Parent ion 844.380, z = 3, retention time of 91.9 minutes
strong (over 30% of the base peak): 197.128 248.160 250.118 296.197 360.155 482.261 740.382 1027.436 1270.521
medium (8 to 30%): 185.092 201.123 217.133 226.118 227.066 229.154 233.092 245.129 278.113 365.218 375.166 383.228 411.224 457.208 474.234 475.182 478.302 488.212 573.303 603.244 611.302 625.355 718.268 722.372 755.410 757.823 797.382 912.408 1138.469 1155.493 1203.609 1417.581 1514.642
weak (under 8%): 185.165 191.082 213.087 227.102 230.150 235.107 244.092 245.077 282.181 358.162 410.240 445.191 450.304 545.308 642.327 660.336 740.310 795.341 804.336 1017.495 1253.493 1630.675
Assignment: NYPVVSIEDPFDQDDWEAYTK (very strong, 99%)
Elemental formula: C115H159N25O40; Calculated monoisotopic mass: 2530.1176 Da; Backbone bonds with an ion: 16 of 20; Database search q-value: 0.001; Precursor neutral mass: 2530.118 Da; Order taken from the database: N1-Y2, I7-D9, T20-K21
Peak identities:
248.160 y2
411.224 y3
482.261 y4
611.302 y5
797.382 y6
912.408 y7
1027.436 y8
1155.493 y9
1270.521 y10
1417.581 y11
1514.642 y12
757.823 y12 2+
278.113 b2
375.166 b3
474.234 b4
573.303 b5
660.336 b6
1017.495 b9
230.150 y2-H2O
1138.469 y9-NH3
1253.493 y10-NH3
457.208 b4-NH3
642.327 b6-H2O
755.410 b7-H2O
250.118 a2
545.308 a5
185.092 internal DP-CO
197.128 internal PV
201.123 internal SI
213.087 internal DP
217.133 internal PF-CO
227.066 internal ED-H2O
235.107 internal AY
244.092 internal DQ
245.077 internal ED
245.129 internal PF
296.197 internal PVV
358.162 internal IED
360.155 internal DPF
383.228 internal PVVS
445.191 internal SIED
475.182 internal DPFD
488.212 internal PFDQ
603.244 internal PFDQD
625.355 internal PVVSIE
718.268 internal PFDQDD

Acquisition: Species in the dataset: Homo sapiens and Doryteuthis pealeii. Enzyme used for proteolysis: trypsin. The peptide ions were fragmented by HCD; the mass spectrometer was Orbitrap Exploris 480.